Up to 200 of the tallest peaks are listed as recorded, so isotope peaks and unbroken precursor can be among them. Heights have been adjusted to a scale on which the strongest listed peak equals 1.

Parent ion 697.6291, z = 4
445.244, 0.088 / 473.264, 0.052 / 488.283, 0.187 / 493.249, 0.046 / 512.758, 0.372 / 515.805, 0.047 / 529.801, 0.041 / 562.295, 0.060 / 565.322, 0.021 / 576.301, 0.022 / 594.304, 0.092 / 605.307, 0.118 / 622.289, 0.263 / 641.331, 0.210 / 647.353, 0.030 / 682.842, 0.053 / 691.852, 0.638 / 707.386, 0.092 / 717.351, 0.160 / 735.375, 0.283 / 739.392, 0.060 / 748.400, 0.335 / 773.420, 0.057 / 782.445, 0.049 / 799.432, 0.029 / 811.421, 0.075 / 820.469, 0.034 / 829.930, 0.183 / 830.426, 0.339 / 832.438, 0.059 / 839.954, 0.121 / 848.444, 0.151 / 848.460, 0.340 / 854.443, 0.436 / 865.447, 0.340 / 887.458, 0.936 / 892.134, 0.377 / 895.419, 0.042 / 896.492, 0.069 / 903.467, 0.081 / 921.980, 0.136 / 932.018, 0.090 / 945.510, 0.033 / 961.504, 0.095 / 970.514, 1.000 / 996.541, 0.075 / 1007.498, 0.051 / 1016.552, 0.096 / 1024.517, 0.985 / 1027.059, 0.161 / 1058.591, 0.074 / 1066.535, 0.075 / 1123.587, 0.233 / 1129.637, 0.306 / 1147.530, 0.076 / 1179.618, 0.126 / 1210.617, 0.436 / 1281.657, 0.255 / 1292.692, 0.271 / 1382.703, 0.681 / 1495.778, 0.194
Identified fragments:
  488.283 y4
  717.351 y6 +ND
  830.426 y7 +L
  887.458 y8 +G
  1024.517 y9 +H
  512.758 y9++
  1123.587 y10 +V
  562.295 y10++
  1210.617 y11 +S
  1281.657 y12 +A
  641.331 y12++
  1382.703 y13 +T
  691.852 y13++
  1495.778 y14 +I
  748.400 y14++
  829.930 y15++ +Y
  865.447 y16++ +A
  921.980 y17++ +L
  970.514 y18++ +P
  647.353 y18+++
  1027.059 y19++ +L
  773.420 y22+++ +AGH
  811.421 y23+++ +N
  854.443 y24+++ +E
  892.134 y25+++ +L
  735.375 b7
  848.460 b8 +L
  945.510 b9 +P
  473.264 b9++
  1058.591 b10 +L
  529.801 b10++
  1129.637 b11 +A
  565.322 b11++
  1292.692 b12 +Y
  1007.498 y9-NH3
  682.842 y13-H2O++
  739.392 y14-H2O++
  961.504 y18-H2O++
  707.386 a7
  820.469 a8
  445.244 internal PLAY
Possible sequences:
- ILENAGHLPLAYITASVHGLNDIAER - strong
Chemical formula: C124H199N35O38; Intensity explained: 86%; Bond coverage: 19 of 25; Measured neutral mass: 2786.487 Da; Order taken from the database: A5-H7, N21-D22, I23-R26

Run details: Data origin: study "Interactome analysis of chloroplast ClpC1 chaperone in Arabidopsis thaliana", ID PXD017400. The sample was sourced from Arabidopsis thaliana. Conditions of this sample: material: rosette leaf, StrepTactin affinity eluate. Proteins were proteolysed with trypsin. The mass spectrometer used for acquisition was Q Exactive.